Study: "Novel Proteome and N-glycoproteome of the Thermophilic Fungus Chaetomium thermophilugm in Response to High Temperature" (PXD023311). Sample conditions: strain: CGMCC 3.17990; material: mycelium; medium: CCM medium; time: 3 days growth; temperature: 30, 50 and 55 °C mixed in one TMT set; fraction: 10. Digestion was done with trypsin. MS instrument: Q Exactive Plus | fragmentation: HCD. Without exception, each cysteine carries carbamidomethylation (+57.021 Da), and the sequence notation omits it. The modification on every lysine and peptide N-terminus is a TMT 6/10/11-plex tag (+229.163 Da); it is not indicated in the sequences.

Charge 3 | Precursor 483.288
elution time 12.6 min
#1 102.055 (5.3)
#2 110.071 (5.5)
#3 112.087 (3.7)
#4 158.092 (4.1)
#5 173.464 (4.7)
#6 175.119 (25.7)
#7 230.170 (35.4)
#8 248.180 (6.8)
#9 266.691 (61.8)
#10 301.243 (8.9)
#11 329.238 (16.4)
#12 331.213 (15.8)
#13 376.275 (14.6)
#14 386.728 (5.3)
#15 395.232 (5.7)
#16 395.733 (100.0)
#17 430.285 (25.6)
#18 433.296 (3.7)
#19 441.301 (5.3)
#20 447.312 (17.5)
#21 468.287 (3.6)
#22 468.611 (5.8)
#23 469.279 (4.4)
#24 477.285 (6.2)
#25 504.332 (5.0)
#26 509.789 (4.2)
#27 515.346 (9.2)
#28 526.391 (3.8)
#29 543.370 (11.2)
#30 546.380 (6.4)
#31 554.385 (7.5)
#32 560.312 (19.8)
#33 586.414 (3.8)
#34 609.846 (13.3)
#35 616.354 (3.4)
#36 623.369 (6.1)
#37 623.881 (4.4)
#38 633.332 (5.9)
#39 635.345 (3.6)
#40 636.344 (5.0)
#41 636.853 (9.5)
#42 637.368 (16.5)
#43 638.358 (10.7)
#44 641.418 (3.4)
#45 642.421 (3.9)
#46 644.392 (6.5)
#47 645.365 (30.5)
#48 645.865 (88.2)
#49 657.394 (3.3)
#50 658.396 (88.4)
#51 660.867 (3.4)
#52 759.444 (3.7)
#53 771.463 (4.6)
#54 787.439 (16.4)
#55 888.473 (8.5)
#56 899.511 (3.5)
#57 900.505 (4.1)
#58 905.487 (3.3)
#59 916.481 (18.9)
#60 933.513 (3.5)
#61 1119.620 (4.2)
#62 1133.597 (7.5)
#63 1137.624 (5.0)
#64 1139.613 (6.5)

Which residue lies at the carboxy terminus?
R, that is, arginine.

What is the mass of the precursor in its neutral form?
The neutral mass is 1446.842 Da, from (m/z − 1.00728) × 3.

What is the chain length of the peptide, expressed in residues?
Its length is 8 residues.

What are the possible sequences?
VTIDEEKR
Chance of being right: 0.99

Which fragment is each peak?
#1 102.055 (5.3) [imm. E]
#2 110.071 (5.5) [?]
#3 112.087 (3.7) [imm. R-NH3]
#4 158.092 (4.1) [y1-NH3]
#5 173.464 (4.7) [?]
#6 175.119 (25.7) [y1]
#7 230.170 (35.4) [cleaved tag]
#8 248.180 (6.8) [?]
#9 266.691 (61.8) [y2++]
#10 301.243 (8.9) [a1]
#11 329.238 (16.4) [b1]
#12 331.213 (15.8) [y3++]
#13 376.275 (14.6) [?]
#14 386.728 (5.3) [y4-H2O++]
#15 395.232 (5.7) [?]
#16 395.733 (100.0) [y4++]
#17 430.285 (25.6) [b2]
#18 433.296 (3.7) [?]
#19 441.301 (5.3) [?]
#20 447.312 (17.5) [?]
#21 468.287 (3.6) [?]
#22 468.611 (5.8) [?]
#23 469.279 (4.4) [?]
#24 477.285 (6.2) [prec-H2O+++]
#25 504.332 (5.0) [?]
#26 509.789 (4.2) [y6++]
#27 515.346 (9.2) [y2-NH3]
#28 526.391 (3.8) [?]
#29 543.370 (11.2) [b3]
#30 546.380 (6.4) [?]
#31 554.385 (7.5) [?]
#32 560.312 (19.8) [y7++]
#33 586.414 (3.8) [?]
#34 609.846 (13.3) [?]
#35 616.354 (3.4) [EEK internal]
#36 623.369 (6.1) [?]
#37 623.881 (4.4) [?]
#38 633.332 (5.9) [?]
#39 635.345 (3.6) [?]
#40 636.344 (5.0) [?]
#41 636.853 (9.5) [?]
#42 637.368 (16.5) [b7++]
#43 638.358 (10.7) [?]
#44 641.418 (3.4) [?]
#45 642.421 (3.9) [?]
#46 644.392 (6.5) [y3-NH3]
#47 645.365 (30.5) [?]
#48 645.865 (88.2) [?]
#49 657.394 (3.3) [?]
#50 658.396 (88.4) [b4]
#51 660.867 (3.4) [?]
#52 759.444 (3.7) [a5]
#53 771.463 (4.6) [?]
#54 787.439 (16.4) [b5]
#55 888.473 (8.5) [?]
#56 899.511 (3.5) [?]
#57 900.505 (4.1) [?]
#58 905.487 (3.3) [y5]
#59 916.481 (18.9) [b6]
#60 933.513 (3.5) [?]
#61 1119.620 (4.2) [y7]
#62 1133.597 (7.5) [?]
#63 1137.624 (5.0) [?]
#64 1139.613 (6.5) [?]